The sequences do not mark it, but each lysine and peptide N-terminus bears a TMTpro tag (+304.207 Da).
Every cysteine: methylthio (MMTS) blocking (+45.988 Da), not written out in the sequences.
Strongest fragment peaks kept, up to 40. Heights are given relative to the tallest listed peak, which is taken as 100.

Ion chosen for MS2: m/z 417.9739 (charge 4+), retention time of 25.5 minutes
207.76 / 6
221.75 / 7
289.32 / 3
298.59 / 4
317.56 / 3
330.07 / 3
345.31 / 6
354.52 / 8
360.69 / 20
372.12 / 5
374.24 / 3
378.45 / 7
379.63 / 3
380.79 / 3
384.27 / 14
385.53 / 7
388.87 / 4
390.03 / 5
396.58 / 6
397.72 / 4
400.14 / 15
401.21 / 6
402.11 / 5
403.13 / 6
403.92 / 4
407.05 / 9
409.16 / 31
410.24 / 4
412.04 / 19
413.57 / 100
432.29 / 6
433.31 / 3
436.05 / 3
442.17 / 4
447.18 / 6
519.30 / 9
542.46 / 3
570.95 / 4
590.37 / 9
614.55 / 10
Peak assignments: 345.31 is y(3), 432.29 is y(4), 519.30 is y(5), 590.37 is y(6), 388.87 is y(8)^2, 570.95 is y(12)^2, 614.55 is y(13)^2, 384.27 is b(9)^3
Leading candidate: HSGIGHGQ(deam)ASSAVR (confidence 95%)
Theoretical neutral mass: 1667.8664 Da
Precursor mass error: +0.0 ppm
Share of listed intensity explained: 17%
Cleavages seen: 7 of 13
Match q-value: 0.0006
Organism: Homo sapiens
Precursor neutral mass: 1667.866 Da
Order not fixed by the main ion series: G3-H6, G7-Q8, A12-R14

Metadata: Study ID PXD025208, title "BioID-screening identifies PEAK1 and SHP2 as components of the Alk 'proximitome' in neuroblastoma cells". The sample under study is from Homo sapiens. The study used BioID proximity labelling to identify proteins near the receptor tyrosine kinase ALK in neuroblastoma cells. Cells expressing inducible ALK-BirA* fusions were stimulated with ALKAL ligands with or without the ALK inhibitor lorlatinib. Biotinylated proteins were pulled down and quantified by TMT multiplexing. Experimental condition: strain: neuroblastoma cell line expressing inducible ALK-BirA*; material: cells; extract: streptavidin pull-down of biotinylated proteins. Enzyme: trypsin. Mass spectrometer: Orbitrap Fusion Lumos. Fragmentation method: CID. Fragment m/z values are accurate only to about 0.5.